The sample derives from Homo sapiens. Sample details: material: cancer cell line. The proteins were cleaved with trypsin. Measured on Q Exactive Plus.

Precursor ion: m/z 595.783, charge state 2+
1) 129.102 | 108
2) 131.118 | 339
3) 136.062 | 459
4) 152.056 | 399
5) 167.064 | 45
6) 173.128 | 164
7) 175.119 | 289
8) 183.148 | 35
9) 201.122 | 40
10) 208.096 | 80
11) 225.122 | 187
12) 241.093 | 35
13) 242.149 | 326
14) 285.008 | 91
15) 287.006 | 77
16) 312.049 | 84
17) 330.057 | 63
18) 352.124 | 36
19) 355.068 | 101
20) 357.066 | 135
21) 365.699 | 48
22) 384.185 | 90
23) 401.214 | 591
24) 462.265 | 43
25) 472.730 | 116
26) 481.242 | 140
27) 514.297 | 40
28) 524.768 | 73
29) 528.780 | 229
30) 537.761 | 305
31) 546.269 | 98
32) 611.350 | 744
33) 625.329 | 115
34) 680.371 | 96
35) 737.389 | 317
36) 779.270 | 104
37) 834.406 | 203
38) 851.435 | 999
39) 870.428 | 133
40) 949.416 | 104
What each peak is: 175.119 y1 | 401.214 y3 | 514.297 y4 | 611.350 y5 | 949.416 y8 | 242.149 b2 | 384.185 y3-NH3 | 680.371 y6-H3PO4 | 737.389 y7-H3PO4 | 851.435 y8-H3PO4 | 225.122 b2-NH3
Shortlist: {"LQNGS(ph)PLPER": "99%"}
Explained intensity: 49% | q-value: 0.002 | From protein: Methylcytosine dioxygenase TET2 (TET2, Q6N021) | Protein positions: 34-43